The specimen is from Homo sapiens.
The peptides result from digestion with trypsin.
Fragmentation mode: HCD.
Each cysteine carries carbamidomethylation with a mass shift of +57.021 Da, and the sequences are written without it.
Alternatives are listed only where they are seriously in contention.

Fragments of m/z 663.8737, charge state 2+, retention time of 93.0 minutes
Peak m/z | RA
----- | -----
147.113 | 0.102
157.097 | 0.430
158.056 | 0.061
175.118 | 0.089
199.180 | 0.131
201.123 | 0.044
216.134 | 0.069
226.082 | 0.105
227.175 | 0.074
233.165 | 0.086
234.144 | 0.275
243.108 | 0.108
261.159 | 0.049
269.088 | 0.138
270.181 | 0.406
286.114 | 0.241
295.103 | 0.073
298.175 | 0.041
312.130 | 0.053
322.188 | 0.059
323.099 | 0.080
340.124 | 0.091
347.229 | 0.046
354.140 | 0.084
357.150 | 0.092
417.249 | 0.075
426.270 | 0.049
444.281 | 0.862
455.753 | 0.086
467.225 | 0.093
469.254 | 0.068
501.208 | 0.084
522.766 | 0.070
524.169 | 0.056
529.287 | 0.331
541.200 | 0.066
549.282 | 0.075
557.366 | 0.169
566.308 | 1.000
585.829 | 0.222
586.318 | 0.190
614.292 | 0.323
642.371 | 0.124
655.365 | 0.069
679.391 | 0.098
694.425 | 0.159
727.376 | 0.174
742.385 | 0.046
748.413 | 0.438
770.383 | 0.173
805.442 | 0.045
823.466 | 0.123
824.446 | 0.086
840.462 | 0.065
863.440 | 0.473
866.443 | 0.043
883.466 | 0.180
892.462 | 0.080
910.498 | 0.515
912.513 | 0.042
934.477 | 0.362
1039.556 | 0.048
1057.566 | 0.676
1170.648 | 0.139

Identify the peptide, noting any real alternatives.
1. [Carbamyl]-IIFSEHLPLSK, secure, 99%

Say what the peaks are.
147.113 y(1)
157.097 b(1)
201.123 internal LS
216.134 y(2)-H2O
233.165 internal IF-CO
234.144 y(2)
261.159 internal IF
270.181 b(2)
298.175 internal PLS
347.229 y(3)
354.140 internal SEH
417.249 b(3)
426.270 y(4)-H2O
444.281 y(4)
455.753 y(8)^2+
467.225 internal SEHL
501.208 internal FSEH
529.287 y(9)^2+
557.366 y(5)
585.829 y(10)^2+
655.365 parent-NH3^2+
694.425 y(6)
742.385 a(6)
770.383 b(6)
823.466 y(7)
883.466 b(7)
910.498 y(8)
1039.556 y(9)-H2O
1057.566 y(9)
1170.648 y(10)

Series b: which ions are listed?
b1, b2, b3, b6 and b7.

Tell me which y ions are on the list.
y1, y2, y3, y4, y5, y6, y7, y8, y9 and y10.

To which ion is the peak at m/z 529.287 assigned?
It is y(9)^2+ at m/z 529.287: the last 9 residues (FSEHLPLSK), charge 2+.

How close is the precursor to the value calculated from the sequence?
Theoretical m/z = 663.8744, thus error = -1.1 ppm.